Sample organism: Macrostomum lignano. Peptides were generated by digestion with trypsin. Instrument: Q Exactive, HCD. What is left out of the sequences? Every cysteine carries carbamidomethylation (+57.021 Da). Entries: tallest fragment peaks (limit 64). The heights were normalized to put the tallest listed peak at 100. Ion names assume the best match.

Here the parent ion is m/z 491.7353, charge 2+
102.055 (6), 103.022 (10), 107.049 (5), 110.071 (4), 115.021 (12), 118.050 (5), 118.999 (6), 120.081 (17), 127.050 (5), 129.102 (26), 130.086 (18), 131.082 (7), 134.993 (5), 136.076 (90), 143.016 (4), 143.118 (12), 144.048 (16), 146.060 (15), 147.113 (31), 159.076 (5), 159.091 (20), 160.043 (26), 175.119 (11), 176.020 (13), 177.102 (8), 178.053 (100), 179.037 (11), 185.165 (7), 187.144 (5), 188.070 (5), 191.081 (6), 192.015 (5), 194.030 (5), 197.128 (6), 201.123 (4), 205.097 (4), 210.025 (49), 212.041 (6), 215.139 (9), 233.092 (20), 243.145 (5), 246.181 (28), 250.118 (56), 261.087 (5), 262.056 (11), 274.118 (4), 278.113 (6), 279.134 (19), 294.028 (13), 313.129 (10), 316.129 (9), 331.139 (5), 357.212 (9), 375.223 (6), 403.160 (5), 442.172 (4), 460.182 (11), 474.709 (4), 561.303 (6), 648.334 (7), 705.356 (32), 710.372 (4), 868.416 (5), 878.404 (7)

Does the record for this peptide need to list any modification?
No modifications to list.

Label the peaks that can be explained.
147.11 y1, 246.18 y2, 375.22 y3, 561.30 y4, 648.33 y5, 705.36 y6, 868.42 y7, 278.11 b2, 129.10 y1-H2O, 130.09 y1-NH3, 357.21 y3-H2O, 261.09 b2-NH3, 250.12 a2, 313.13 int(GSW-H2O), 331.14 int(GSW), 403.16 int(SWE), 460.18 int(GSWE), 102.06 imm E, 136.08 imm Y, 159.09 imm W

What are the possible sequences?
- NYGSWEVK, high, 99%

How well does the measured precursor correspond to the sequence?
From the calculated m/z, 491.7351, an error of +0.5 ppm follows.

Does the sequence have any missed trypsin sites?
Zero missed sites.

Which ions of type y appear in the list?
y1, y2, y3, y4, y5, y6 and y7.